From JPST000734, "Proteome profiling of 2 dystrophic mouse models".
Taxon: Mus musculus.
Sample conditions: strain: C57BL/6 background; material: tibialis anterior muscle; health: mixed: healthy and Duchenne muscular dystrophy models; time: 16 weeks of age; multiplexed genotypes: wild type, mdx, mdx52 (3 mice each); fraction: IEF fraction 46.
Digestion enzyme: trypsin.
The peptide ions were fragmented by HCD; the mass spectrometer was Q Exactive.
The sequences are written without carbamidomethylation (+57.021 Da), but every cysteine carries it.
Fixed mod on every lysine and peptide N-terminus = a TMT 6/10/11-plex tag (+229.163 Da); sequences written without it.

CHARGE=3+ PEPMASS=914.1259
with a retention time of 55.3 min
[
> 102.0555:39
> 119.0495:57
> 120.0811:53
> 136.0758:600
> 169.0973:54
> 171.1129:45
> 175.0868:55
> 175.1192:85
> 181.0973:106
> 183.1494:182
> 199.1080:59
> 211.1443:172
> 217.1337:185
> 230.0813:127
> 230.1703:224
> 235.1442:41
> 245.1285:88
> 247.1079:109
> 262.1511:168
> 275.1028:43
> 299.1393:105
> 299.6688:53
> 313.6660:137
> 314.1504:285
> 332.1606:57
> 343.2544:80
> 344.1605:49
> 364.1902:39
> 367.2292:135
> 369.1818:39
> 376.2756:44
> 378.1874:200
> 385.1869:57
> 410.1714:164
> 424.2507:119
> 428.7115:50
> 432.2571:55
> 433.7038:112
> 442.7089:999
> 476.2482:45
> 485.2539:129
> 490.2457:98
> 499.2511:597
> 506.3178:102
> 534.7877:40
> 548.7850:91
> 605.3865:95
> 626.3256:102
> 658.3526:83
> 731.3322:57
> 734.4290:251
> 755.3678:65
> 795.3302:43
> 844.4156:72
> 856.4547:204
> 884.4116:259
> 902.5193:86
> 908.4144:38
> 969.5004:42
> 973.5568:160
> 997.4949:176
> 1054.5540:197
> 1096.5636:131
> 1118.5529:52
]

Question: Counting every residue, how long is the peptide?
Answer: A total of 20 residues.

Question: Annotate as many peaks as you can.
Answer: 102.0555 Imm-E | 136.0758 Imm-Y | 175.1192 y1 | 183.1494 internal-PL-CO | 211.1443 internal-PL | 230.1703 tag ion | 262.1511 y2 | 313.6660 b3++ | 367.2292 b1 | 369.1818 b4-H2O++ | 378.1874 b4++ | 424.2507 b2 | 433.7038 b5-H2O++ | 442.7089 b5++ | 490.2457 b6-H2O++ | 499.2511 b6++ | 548.7850 b7++ | 626.3256 b3 | 731.3322 y6-CH4SO | 755.3678 b4 | 795.3302 y6 | 844.4156 y7-CH4SO | 884.4116 b5 | 908.4144 y7 | 969.5004 a6 | 997.4949 b6 | 1054.5540 y9-CH4SO | 1096.5636 b7 | 1118.5529 y9

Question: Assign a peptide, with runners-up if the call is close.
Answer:
  HGW[Oxidation]EELVYYTVPLIQEM[Oxidation]ESR	probable

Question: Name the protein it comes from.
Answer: Protein NipSnap homolog 2 (Nipsnap2, O55126), residues 251 to 270.

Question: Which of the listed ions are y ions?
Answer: y1, y2, y6, y7 and y9.

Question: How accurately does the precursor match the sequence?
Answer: +5.2 ppm, based on a calculated m/z of 914.1212.

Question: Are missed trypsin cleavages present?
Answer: It has none.